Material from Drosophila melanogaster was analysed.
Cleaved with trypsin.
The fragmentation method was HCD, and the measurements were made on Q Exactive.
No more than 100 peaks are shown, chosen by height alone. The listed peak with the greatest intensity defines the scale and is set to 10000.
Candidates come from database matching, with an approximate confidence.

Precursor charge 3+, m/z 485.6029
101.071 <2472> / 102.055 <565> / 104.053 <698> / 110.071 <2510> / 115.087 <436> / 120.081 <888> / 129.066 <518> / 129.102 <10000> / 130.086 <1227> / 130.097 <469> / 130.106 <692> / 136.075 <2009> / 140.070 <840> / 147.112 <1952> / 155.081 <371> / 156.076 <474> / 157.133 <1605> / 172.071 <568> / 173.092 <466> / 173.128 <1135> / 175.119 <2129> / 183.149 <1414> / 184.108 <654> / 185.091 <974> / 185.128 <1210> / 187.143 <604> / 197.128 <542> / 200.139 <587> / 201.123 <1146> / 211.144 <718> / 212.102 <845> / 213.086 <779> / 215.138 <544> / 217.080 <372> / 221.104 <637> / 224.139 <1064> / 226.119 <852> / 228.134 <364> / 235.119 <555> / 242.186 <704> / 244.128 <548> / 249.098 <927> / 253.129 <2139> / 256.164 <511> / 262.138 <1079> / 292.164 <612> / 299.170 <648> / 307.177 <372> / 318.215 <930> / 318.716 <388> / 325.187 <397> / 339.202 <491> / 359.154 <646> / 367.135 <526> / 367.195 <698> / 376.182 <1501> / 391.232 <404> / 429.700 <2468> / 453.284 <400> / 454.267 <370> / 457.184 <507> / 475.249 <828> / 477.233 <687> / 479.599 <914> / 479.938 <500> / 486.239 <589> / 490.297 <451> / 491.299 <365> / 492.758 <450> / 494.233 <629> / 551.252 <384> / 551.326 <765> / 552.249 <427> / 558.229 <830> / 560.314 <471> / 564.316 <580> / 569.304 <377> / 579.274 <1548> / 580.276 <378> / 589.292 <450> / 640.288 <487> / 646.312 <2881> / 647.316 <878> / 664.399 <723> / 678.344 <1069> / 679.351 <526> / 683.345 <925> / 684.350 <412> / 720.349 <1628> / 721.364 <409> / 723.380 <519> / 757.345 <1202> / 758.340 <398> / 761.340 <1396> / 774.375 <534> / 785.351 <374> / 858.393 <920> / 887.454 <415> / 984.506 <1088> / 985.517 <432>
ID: QTLKPLQGNVNDK
Est. probability: 99%
Elemental formula: C62H107N19O21 | Calculated monoisotopic mass: 1453.7889 Da | Bond coverage: 9 of 12 | Organism: Drosophila melanogaster | Precursor neutral mass: 1453.787 Da
Marked peaks: 147.112 -> y1+ | 262.138 -> y2+ | 376.182 -> y3+ | 475.249 -> y4+ | 589.292 -> y5+ | 646.312 -> y6+ | 774.375 -> y7+ | 887.454 -> y8+ | 984.506 -> y9+ | 492.758 -> y9++ | 129.102 -> y1-H2O+ | 130.086 -> y1-NH3+ | 244.128 -> y2-H2O+ | 359.154 -> y3-NH3+ | 757.345 -> y7-NH3+ | 212.102 -> b2-H2O+ | 213.086 -> b2-NH3+ | 325.187 -> b3-H2O+ | 453.284 -> b4-H2O+ | 454.267 -> b4-NH3+ | 664.399 -> b6-NH3+ | 101.071 -> a1+ | 479.599 -> p-H2O+++ | 299.170 -> int. LQG | 339.202 -> int. PLQ | 130.106 -> y1-H2O+ iso1 | 479.938 -> p-H2O+++ iso1 | 647.316 -> y6+ iso1 | 985.517 -> y9+ iso1